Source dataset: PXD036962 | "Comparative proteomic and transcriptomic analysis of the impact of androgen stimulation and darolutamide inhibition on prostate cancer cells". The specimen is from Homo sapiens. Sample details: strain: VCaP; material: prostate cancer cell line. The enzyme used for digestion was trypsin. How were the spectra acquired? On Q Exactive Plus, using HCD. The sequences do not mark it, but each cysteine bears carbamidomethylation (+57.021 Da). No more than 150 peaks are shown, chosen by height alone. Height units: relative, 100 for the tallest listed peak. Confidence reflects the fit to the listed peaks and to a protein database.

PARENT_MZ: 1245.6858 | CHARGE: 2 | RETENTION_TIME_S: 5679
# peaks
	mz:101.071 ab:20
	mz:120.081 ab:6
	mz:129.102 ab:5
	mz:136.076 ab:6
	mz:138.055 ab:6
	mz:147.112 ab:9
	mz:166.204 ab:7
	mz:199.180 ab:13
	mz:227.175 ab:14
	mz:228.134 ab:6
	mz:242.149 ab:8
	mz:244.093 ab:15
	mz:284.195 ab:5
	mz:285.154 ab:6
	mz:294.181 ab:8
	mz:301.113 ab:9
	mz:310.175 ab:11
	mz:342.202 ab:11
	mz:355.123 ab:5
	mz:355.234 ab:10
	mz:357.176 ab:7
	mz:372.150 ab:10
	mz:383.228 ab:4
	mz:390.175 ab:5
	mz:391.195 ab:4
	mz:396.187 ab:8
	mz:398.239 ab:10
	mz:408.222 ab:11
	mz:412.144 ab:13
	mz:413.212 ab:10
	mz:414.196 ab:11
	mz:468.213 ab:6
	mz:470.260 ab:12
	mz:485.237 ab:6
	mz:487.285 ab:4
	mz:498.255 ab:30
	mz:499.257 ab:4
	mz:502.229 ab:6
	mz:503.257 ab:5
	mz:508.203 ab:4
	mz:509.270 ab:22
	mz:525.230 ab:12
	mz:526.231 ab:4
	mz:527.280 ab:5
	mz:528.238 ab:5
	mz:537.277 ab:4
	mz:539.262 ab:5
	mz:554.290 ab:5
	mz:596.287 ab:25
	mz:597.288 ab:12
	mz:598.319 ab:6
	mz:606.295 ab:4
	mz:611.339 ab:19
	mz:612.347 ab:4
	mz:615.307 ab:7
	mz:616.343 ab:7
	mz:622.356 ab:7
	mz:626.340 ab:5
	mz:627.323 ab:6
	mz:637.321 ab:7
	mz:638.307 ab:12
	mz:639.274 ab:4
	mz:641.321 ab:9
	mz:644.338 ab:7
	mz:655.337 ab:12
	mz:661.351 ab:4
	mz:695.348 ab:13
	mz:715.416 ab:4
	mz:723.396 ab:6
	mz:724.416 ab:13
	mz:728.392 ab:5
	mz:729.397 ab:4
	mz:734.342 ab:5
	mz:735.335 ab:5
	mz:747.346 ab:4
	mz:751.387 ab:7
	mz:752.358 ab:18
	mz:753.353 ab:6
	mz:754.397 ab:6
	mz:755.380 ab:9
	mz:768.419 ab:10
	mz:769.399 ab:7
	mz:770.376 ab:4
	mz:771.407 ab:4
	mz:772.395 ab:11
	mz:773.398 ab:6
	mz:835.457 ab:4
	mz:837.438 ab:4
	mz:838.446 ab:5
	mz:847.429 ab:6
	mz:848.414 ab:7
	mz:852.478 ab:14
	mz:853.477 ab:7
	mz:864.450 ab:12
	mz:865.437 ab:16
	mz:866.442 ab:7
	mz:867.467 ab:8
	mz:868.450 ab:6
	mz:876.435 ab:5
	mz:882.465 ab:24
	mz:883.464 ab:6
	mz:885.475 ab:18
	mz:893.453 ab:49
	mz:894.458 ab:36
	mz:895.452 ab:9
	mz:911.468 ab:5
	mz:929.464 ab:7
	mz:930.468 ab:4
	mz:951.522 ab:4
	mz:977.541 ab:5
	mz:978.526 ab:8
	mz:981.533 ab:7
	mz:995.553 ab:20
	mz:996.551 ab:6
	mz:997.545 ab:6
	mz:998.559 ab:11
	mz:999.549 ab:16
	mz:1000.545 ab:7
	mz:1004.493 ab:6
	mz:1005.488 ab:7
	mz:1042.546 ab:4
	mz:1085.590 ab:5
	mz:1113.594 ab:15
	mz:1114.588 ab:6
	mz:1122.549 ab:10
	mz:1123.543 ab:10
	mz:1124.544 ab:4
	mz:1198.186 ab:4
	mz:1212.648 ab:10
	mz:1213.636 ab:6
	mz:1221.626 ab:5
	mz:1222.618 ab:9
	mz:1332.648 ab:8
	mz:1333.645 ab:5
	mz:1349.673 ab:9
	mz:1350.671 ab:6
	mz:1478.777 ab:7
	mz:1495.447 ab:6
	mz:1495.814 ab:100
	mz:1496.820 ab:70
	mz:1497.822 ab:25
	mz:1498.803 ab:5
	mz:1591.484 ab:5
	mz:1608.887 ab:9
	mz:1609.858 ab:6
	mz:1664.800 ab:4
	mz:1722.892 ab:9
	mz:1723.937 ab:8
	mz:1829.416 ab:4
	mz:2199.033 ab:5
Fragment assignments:
| m/z | ion |
|---|---|
| 147.112 | y1 |
| 310.175 | y2 |
| 498.255 | y4 |
| 611.339 | y5 |
| 724.416 | y6 |
| 852.478 | y7 |
| 999.549 | y8 |
| 1113.594 | y9 |
| 1495.814 | y13 |
| 1608.887 | y14 |
| 227.175 | b2 |
| 355.234 | b3 |
| 470.260 | b4 |
| 598.319 | b5 |
| 655.337 | b6 |
| 768.419 | b7 |
| 882.465 | b8 |
| 995.553 | b9 |
| 129.102 | y1-H2O |
| 835.457 | y7-NH3 |
| 981.533 | y8-H2O |
| 1478.777 | y13-NH3 |
| 638.307 | b6-NH3 |
| 864.450 | b8-H2O |
| 865.437 | b8-NH3 |
| 977.541 | b9-H2O |
| 978.526 | b9-NH3 |
| 199.180 | a2 |
| 228.134 | int LN |
| 242.149 | int LQ |
| 244.093 | int QD |
| 285.154 | int GLN |
| 301.113 | int DQG |
| 357.176 | int LQD |
| 372.150 | int QDQ |
| 383.228 | int PSVV |
| 390.175 | int NFQ |
| 398.239 | int GLNI |
| 413.212 | int QGLN |
| 414.196 | int DQGL |
| 485.237 | int LQDQ |
| 503.257 | int NFQI |
| 644.338 | int PSVVNF |
| 101.071 | imm Q |
| 120.081 | imm F |
| 136.076 | imm Y |
| 499.257 | y4 iso1 |
| 612.347 | y5 iso1 |
| 853.477 | y7 iso1 |
| 866.442 | b8-NH3 iso1 |
| 883.464 | b8 iso1 |
| 996.551 | b9 iso1 |
| 1000.545 | y8 iso1 |
| 1114.588 | y9 iso1 |
| 1496.820 | y13 iso1 |
| 1497.822 | y13 iso2 |
Interpretation: LLQDQGLNIPSVVNFQIISTYK
Certainty: 99%
PTMs: none | Monoisotopic mass: 2489.3530 Da | Error: +1.6 ppm | Explained intensity: 50% | Bonds covered: 16 of 21 | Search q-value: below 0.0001 | Taxon: Homo sapiens | Order not fixed by the main ion series: P10-V13, S19-T20